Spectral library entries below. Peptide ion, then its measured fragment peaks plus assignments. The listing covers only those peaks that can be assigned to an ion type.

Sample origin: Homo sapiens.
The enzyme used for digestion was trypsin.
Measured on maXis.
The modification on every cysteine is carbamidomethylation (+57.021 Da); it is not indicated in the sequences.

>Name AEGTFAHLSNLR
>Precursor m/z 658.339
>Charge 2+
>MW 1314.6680
258.1050 : 234 b3
359.1530 : 178 b4
409.2200 : 105 internal AHLS
489.2820 : 323 y4
577.2590 : 271 b6
585.3390 : 272 y5-17
602.3690 : 502 y5
614.3130 : 172 y11-17^2
622.8120 : 210 y11^2
739.4170 : 1310 y6
810.4550 : 1186 y7
957.5300 : 671 y8
1058.5630 : 426 y9
1097.5870 : 720 y10-18
1115.5920 : 2788 y10
1315.6750 : 10000 p
//
Confidence: near certain, 99%

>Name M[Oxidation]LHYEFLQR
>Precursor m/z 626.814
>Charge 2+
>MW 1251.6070
334.1870 : 354 b3-64
398.1860 : 414 b3
690.2880 : 380 b5
692.3730 : 2020 y5
855.4370 : 3140 y6
950.4360 : 347 b7
992.4920 : 9619 y7
1105.5730 : 532 y8
1252.6160 : 10000 p
//
Confidence: near certain, 99%